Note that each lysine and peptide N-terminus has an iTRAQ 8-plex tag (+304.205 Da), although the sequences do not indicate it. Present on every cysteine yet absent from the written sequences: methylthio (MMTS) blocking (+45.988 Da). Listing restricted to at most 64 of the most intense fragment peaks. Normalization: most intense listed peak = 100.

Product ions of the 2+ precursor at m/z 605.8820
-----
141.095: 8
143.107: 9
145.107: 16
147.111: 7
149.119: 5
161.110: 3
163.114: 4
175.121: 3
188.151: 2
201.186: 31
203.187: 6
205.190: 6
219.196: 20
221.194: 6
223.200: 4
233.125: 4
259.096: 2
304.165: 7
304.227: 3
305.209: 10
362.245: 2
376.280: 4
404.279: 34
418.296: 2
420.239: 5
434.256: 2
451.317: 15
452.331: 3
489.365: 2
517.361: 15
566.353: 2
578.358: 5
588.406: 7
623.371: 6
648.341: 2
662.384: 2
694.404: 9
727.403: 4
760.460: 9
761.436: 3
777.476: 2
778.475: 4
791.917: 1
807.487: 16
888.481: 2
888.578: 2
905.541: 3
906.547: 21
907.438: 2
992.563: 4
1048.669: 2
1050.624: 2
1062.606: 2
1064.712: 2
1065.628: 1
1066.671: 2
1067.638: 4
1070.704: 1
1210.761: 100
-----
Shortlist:
1. VLAPHLTR, probable
PTMs: only the fixed ones
Elemental formula: C48[13C]7H95N16[15N]O13
Calculated monoisotopic mass: 1209.7500 Da
Error: -0.5 ppm
Cleavages seen: 4 of 7
From protein: 60 kDa heat shock protein, mitochondrial (HSPD1, P10809)
Order taken from the database: P4-T7
Annotation:
-----
141.095: 8 <?>
143.107: 9 <?>
145.107: 16 <?>
147.111: 7 <?>
149.119: 5 <?>
161.110: 3 <?>
163.114: 4 <?>
175.121: 3 <y1>
188.151: 2 <?>
201.186: 31 <?>
203.187: 6 <?>
205.190: 6 <?>
219.196: 20 <?>
221.194: 6 <?>
223.200: 4 <?>
233.125: 4 <?>
259.096: 2 <?>
304.165: 7 <?>
304.227: 3 <?>
305.209: 10 <?>
362.245: 2 <?>
376.280: 4 <a1>
404.279: 34 <b1>
418.296: 2 <?>
420.239: 5 <?>
434.256: 2 <?>
451.317: 15 <?>
452.331: 3 <?>
489.365: 2 <a2>
517.361: 15 <b2>
566.353: 2 <?>
578.358: 5 <?>
588.406: 7 <b3>
623.371: 6 <y5>
648.341: 2 <?>
662.384: 2 <?>
694.404: 9 <y6>
727.403: 4 <?>
760.460: 9 <?>
761.436: 3 <?>
777.476: 2 <?>
778.475: 4 <?>
791.917: 1 <?>
807.487: 16 <y7>
888.481: 2 <?>
888.578: 2 <?>
905.541: 3 <?>
906.547: 21 <?>
907.438: 2 <?>
992.563: 4 <?>
1048.669: 2 <?>
1050.624: 2 <?>
1062.606: 2 <?>
1064.712: 2 <?>
1065.628: 1 <?>
1066.671: 2 <?>
1067.638: 4 <?>
1070.704: 1 <?>
1210.761: 100 <precursor>
-----

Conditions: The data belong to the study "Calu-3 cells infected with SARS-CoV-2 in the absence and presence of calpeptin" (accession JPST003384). The origin of the sample is Homo sapiens. Experimental condition: strain: Calu-3; material: cells. Digestion: trypsin. The data come from TripleTOF 5600.